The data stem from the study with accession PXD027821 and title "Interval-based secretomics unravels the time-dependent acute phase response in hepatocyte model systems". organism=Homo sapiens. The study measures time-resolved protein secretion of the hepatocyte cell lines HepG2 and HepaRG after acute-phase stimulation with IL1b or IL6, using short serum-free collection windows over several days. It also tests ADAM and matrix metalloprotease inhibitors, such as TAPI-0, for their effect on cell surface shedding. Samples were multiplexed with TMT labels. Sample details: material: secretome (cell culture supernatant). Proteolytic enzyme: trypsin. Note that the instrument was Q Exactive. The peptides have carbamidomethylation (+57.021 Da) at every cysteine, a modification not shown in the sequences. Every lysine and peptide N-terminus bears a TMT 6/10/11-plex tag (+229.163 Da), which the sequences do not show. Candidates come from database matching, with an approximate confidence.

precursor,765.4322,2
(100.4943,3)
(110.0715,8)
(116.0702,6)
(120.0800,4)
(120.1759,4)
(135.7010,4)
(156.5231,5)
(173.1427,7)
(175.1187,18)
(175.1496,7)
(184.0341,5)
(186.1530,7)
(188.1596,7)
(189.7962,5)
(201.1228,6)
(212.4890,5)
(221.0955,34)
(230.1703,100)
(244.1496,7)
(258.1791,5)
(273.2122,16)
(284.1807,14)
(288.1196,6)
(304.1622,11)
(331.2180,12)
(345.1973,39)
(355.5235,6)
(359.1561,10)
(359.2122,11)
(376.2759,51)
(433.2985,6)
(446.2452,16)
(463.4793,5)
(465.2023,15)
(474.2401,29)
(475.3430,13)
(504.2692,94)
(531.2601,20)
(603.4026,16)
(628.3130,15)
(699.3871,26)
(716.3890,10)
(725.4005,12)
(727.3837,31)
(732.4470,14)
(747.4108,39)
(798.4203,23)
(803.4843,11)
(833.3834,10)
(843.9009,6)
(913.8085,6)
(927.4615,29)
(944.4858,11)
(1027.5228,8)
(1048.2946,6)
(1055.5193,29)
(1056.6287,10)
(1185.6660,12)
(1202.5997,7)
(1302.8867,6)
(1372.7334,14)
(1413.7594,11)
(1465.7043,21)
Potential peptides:
- DEGPVAEQVK | firm
Formula: C61[13C]8H114N14[15N]2O22
Matched intensity: 49%
Protein: Ataxin-2-like protein (ATXN2L, Q8WWM7)
Species: Homo sapiens
Fragment assignments: tag ion = 230.17 | b(1) = 345.20 | y(1) = 376.28 | a(2) = 446.25 | b(2) = 474.24 | y(2) = 475.34 | b(3) = 531.26 | y(3) = 603.40 | b(4) = 628.31 | a(5) = 699.39 | b(5) = 727.38 | y(4) = 732.45 | b(6) = 798.42 | y(5) = 803.48 | b(7) = 927.46 | a(8) = 1027.52 | b(8) = 1055.52 | y(8) = 1056.63 | y(9) = 1185.67